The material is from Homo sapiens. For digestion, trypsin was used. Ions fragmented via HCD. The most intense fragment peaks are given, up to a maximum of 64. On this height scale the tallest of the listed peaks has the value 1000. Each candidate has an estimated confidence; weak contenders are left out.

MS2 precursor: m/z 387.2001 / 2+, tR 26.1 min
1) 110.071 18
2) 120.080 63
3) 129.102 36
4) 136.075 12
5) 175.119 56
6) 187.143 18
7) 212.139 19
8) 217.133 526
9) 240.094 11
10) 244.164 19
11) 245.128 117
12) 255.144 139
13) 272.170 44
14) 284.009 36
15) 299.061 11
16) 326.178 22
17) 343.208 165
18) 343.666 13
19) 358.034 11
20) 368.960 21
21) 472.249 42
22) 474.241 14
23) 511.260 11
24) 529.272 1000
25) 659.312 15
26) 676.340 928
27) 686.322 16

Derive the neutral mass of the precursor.
That works out to 772.386 Da: (m/z − 1.00728) × 2.

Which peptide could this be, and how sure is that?
PFGEAPR (99%)

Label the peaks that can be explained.
- y1, 175.119
- y2, 272.170
- y3, 343.208
- y4, 472.249
- y5, 529.272
- y6, 676.340
- b2, 245.128
- y2-NH3, 255.144
- y3-NH3, 326.178
- y5-H2O, 511.260
- y6-NH3, 659.312
- a2, 217.133
- imm F, 120.080

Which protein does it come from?
Glypican-1 (GPC1, P35052), residues 201 to 207.